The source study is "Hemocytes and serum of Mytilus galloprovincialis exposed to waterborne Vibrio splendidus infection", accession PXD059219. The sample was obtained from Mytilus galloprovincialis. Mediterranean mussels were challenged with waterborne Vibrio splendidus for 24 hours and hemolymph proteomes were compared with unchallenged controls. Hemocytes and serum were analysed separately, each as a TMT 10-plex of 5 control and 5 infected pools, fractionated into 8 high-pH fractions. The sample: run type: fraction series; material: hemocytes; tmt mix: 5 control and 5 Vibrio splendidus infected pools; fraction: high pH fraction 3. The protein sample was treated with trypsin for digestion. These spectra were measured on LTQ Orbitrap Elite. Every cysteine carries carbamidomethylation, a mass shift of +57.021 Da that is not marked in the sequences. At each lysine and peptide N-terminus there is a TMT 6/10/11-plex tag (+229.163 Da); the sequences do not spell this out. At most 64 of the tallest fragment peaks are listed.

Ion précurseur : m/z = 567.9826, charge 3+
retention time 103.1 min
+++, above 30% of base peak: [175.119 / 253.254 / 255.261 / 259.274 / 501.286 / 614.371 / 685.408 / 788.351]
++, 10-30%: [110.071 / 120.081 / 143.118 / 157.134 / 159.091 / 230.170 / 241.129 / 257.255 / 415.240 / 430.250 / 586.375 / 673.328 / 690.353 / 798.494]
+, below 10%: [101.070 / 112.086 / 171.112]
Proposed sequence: EAALALVDEETRR
Conf.: confident
Modified residues: only the fixed ones | Explained intensity: 65% | Backbone bonds with an ion: 7 of 12 | From protein: Pre-mRNA-splicing factor SPF27 (MGAL_10B004634, A0A8B6G7Z8) | Position in protein: 24-36 | Taxon: Mytilus galloprovincialis | Neutral mass: 1700.926 Da | Order taken from the database: E1-A2, V7-D8, E9-R12
Peak annotations: 112.086: imm R-NH3, 175.119: y1, 230.170: intact tag, 415.240: y3-NH3, 430.250: b2, 501.286: b3, 586.375: a4, 614.371: b4, 673.328: y5-NH3, 685.408: b5, 690.353: y5, 788.351: y6-NH3, 798.494: b6